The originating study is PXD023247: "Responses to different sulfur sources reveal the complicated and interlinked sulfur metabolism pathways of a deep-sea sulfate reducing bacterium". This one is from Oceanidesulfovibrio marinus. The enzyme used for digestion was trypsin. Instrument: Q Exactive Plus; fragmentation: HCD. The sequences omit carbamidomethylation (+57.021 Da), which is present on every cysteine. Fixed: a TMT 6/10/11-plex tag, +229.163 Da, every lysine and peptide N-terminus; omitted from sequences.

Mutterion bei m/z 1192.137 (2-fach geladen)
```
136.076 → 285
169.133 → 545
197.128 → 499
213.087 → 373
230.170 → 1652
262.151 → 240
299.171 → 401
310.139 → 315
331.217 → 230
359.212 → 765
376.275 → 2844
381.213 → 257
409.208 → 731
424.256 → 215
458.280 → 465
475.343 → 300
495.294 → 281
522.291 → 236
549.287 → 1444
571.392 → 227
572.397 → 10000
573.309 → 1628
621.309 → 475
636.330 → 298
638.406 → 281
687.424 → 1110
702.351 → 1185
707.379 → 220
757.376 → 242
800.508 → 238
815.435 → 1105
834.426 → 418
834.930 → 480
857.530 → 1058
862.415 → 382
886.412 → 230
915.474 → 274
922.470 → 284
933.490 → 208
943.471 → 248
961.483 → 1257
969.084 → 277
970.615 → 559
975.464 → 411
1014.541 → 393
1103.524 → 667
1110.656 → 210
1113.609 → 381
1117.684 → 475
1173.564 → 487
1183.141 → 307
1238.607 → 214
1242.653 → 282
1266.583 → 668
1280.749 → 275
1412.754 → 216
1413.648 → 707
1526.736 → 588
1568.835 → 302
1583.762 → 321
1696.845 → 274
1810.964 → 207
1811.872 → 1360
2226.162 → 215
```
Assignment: EVDEICQYFLGIDPVK
Match confidence: 0.99
Monoisotopic mass: 2382.2547 Da | Matched intensity: 71% | Source protein: succinate dehydrogenase (DQK91_19490, A0A6P1ZEP4) | Protein's organism: Oceanidesulfovibrio marinus | Measured neutral mass: 2382.259 Da
Assignments:
```
136.076 → 285 <immonium Y>
169.133 → 545 <int PV-CO>
197.128 → 499 <int PV>
213.087 → 373 <int DP>
230.170 → 1652 <whole tag>
262.151 → 240 <unknown>
299.171 → 401 <unknown>
310.139 → 315 <unknown>
331.217 → 230 <a_1+>
359.212 → 765 <b_1+>
376.275 → 2844 <y_1+>
381.213 → 257 <unknown>
409.208 → 731 <unknown>
424.256 → 215 <unknown>
458.280 → 465 <b_2+>
475.343 → 300 <y_2+>
495.294 → 281 <unknown>
522.291 → 236 <unknown>
549.287 → 1444 <unknown>
571.392 → 227 <unknown>
572.397 → 10000 <y_3+>
573.309 → 1628 <b_3+>
621.309 → 475 <unknown>
636.330 → 298 <unknown>
638.406 → 281 <unknown>
687.424 → 1110 <y_4+>
702.351 → 1185 <b_4+>
707.379 → 220 <unknown>
757.376 → 242 <unknown>
800.508 → 238 <y_5+>
815.435 → 1105 <b_5+>
834.426 → 418 <unknown>
834.930 → 480 <unknown>
857.530 → 1058 <y_6+>
862.415 → 382 <unknown>
886.412 → 230 <unknown>
915.474 → 274 <unknown>
922.470 → 284 <unknown>
933.490 → 208 <unknown>
943.471 → 248 <unknown>
961.483 → 1257 <unknown>
969.084 → 277 <unknown>
970.615 → 559 <y_7+>
975.464 → 411 <b_6+>
1014.541 → 393 <unknown>
1103.524 → 667 <b_7+>
1110.656 → 210 <unknown>
1113.609 → 381 <unknown>
1117.684 → 475 <y_8+>
1173.564 → 487 <unknown>
1183.141 → 307 <unknown>
1238.607 → 214 <unknown>
1242.653 → 282 <unknown>
1266.583 → 668 <b_8+>
1280.749 → 275 <y_9+>
1412.754 → 216 <unknown>
1413.648 → 707 <b_9+>
1526.736 → 588 <b_10+>
1568.835 → 302 <y_11+>
1583.762 → 321 <b_11+>
1696.845 → 274 <b_12+>
1810.964 → 207 <y_13+>
1811.872 → 1360 <b_13+>
2226.162 → 215 <unknown>
```